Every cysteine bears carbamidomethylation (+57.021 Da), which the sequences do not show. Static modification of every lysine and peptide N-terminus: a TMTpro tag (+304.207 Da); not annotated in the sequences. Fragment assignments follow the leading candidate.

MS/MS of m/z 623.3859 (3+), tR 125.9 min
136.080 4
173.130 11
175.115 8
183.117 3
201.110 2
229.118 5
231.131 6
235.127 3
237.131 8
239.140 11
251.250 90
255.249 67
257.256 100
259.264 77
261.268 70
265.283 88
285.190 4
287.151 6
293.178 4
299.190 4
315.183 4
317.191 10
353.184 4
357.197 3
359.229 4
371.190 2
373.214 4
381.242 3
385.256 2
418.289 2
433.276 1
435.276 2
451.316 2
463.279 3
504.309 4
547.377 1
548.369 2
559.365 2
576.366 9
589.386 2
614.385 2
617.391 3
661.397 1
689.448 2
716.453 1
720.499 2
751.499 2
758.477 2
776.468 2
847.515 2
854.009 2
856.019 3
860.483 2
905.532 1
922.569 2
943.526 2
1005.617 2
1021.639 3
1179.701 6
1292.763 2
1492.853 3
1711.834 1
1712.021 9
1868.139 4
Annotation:
ion	m/z
y1+ +R	175.12
y3+ +KL	720.50
y5+ +SD	922.57
y6+ +V	1021.64
y8+ +SA	1179.70
y9+ +I	1292.76
b2+ +AS	463.28
b3+ +L	576.37
b4+ +I	689.45
b5+ +S	776.47
b6+ +A	847.52
y5-NH3+	905.53
b5-H2O+	758.48
a3+	548.37
precursor-H2O+++	617.39
precursor+	1868.14
Peptide: ASLISAVSDKLR
Match confidence: 90%
Close rivals: nothing close
Modifications: only the fixed ones
Formula: C70[13C]14H148N18[15N]4O24
Share of listed intensity explained: 7%
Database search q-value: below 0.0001
Neutral mass: 1867.136 Da

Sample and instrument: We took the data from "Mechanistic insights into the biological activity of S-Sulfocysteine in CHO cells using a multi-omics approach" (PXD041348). Sample: Cricetulus griseus. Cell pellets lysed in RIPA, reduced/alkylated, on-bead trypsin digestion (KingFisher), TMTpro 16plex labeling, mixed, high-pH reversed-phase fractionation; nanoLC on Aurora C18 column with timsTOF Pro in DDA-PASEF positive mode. Sample details: run type: fraction series; strain: CHO-K1 GS; material: cells; extract: tryptic peptides, high pH reversed-phase fraction; fraction: fraction 4. The protein sample was treated with trypsin for digestion. Spectra were acquired on timsTOF Pro.